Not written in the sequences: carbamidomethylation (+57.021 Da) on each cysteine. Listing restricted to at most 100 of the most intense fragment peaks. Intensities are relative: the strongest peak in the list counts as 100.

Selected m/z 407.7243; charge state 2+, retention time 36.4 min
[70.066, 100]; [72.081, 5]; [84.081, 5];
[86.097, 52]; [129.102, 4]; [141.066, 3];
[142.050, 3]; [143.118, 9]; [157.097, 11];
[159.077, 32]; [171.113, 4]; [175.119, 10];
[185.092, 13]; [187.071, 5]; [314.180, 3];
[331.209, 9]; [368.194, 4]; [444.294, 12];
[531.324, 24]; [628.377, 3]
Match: DAPSIGVR
Estimated probability: 99%
Calculated mass: 813.4345 Da
Precursor error: -0.5 ppm
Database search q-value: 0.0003
Ions assigned: 70.066: imm(P), 72.081: imm(V), 86.097: imm(L/I), 129.102: internal GV-CO, 143.118: internal IG-CO, 157.097: internal GV, 159.077: a(2)+, 171.113: internal IG, 175.119: y(1)+, 185.092: internal PS, 187.071: b(2)+, 314.180: y(3)-NH3+, 331.209: y(3)+, 444.294: y(4)+, 531.324: y(5)+, 628.377: y(6)+

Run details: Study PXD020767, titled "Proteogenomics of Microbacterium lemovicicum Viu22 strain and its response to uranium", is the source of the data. Derived from Microbacterium sp. LEw-1055. Recorded for this sample: strain: Viu22. Digestion: trypsin. MS instrument: Q Exactive HF.